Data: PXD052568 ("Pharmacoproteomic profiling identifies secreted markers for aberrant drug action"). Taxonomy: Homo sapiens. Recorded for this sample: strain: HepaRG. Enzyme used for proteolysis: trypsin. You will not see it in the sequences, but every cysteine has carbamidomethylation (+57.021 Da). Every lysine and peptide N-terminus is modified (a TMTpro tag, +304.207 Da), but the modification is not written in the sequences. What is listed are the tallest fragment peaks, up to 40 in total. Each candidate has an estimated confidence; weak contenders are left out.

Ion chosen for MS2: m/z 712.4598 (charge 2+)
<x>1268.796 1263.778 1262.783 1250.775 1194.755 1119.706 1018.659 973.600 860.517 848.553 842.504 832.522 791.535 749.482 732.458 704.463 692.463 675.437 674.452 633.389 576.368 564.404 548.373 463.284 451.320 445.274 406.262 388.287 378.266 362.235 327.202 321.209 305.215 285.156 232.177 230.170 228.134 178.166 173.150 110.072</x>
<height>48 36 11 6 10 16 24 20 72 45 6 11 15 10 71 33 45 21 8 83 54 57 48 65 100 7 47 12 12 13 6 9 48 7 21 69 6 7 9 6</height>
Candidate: TGIGVQLK
Match confidence: very strong
Modifications: only the fixed ones
Elemental formula: C52[13C]14H116N12[15N]4O17
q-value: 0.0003
Source protein: Prolow-density lipoprotein receptor-related protein 1 (LRP1, Q07954)
Species: Homo sapiens
Order not fixed by the main ion series: none
Ions assigned:
| m/z | ion |
|---|---|
| 451.320 | y1 |
| 564.404 | y2 |
| 692.463 | y3 |
| 791.535 | y4 |
| 848.553 | y5 |
| 1018.659 | y7 |
| 406.262 | b1 |
| 463.284 | b2 |
| 576.368 | b3 |
| 633.389 | b4 |
| 732.458 | b5 |
| 860.517 | b6 |
| 973.600 | b7 |
| 674.452 | y3-H2O |
| 675.437 | y3-NH3 |
| 445.274 | b2-H2O |
| 842.504 | b6-H2O |
| 378.266 | a1 |
| 548.373 | a3 |
| 704.463 | a5 |
| 832.522 | a6 |
| 228.134 | internal VQ |
| 285.156 | internal GVQ |
| 327.202 | internal GIGV |
| 305.215 | cleaved tag |